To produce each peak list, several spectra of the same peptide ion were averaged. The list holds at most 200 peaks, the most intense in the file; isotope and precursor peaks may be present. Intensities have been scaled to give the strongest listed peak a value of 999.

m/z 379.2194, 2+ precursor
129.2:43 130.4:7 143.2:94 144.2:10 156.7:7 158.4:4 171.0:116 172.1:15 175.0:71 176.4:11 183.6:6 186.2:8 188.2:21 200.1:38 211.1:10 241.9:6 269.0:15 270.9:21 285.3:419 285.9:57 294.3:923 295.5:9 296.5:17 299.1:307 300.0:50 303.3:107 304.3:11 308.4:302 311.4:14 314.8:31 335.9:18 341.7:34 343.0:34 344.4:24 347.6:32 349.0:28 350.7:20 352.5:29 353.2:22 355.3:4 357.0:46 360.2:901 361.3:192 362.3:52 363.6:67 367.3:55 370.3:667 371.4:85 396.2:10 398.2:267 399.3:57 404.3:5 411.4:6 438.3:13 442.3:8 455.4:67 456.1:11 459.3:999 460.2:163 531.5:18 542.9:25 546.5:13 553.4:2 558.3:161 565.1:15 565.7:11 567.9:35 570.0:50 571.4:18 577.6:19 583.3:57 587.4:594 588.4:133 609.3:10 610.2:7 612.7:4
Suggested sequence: GLQVGQR 99%
Modifications: none | Theoretical neutral mass: 756.4242 Da | Explained intensity: 78% | Cleavages seen: 5 of 6 | Source protein: Aldehyde reductase Ahr (ahr, P27250)
Peak annotations: 459.3 y4, 294.3 y5++, 360.2 y3, 370.3 parent-H2O++, 587.4 y5, 285.3 y2-H2O, 299.1 b3, 398.2 b4, 361.3 y3 iso1, 460.2 y4 iso1, 588.4 y5 iso1, 171.0 b2, 303.3 y2, 143.2 a2, 175.0 y1, 455.4 b5, 583.3 b6, 399.3 b4 iso1

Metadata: The biological source of the sample is Escherichia coli. For these spectra the fragmentation method was CID. MS2 resolution: low (0.5 m/z tolerance).